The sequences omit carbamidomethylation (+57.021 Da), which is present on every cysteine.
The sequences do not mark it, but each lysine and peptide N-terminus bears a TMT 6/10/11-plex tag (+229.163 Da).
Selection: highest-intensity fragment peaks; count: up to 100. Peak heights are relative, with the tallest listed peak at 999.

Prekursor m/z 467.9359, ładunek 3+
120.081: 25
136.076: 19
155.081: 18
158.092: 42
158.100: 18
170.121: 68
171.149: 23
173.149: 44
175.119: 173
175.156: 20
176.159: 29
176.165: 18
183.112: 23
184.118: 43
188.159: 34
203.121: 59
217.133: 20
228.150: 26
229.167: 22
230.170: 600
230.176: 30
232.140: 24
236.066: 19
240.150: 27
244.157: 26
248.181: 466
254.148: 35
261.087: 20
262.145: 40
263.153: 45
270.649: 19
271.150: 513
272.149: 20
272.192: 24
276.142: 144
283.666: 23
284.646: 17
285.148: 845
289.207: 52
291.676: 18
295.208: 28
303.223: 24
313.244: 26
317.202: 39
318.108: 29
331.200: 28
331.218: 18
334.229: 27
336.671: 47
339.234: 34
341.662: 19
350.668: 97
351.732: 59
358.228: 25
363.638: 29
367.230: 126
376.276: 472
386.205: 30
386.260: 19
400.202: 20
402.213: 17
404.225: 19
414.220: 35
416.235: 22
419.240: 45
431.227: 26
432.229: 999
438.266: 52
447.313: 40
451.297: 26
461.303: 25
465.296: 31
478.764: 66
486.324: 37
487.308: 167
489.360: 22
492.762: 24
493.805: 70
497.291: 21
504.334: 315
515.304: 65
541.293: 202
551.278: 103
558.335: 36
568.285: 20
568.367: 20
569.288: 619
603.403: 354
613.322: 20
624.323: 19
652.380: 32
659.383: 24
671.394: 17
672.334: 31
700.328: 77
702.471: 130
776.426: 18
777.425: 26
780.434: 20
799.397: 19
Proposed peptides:
1) SDHMVVQK [99%]
PTMs: only the fixed ones
Molecular formula: C55[13C]8H106N14[15N]2O17S
Theoretical neutral mass: 1400.7852 Da
Precursor mass error: +0.5 ppm
Intensity explained: 61%
Backbone bonds with an ion: 7 of 7
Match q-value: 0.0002
Order not shown by the fragments: none
Fragment matches: 432.229 (b2) | 285.148 (b3^2) | 569.288 (b3) | 230.170 (tag ion) | 376.276 (y1) | 603.403 (y3) | 504.334 (y2) | 541.293 (a3) | 487.308 (y2-17) | 276.142 (b3-18^2) | 702.471 (y4) | 551.278 (b3-18) | 350.668 (b4^2) | 700.328 (b4) | 289.207 (a1) | 317.202 (b1) | 486.324 (y2-18) | 414.220 (b2-18) | 672.334 (a4) | 244.157 (y2-17^2) | 400.202 (b5^2) | 799.397 (b5) | 341.662 (b4-18^2)

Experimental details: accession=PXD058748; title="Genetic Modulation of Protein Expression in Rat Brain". In terms of species, the sample is from Rattus norvegicus. Sample details: material: whole brain. Enzyme used for proteolysis: trypsin. Spectra were recorded on Orbitrap Fusion using HCD fragmentation.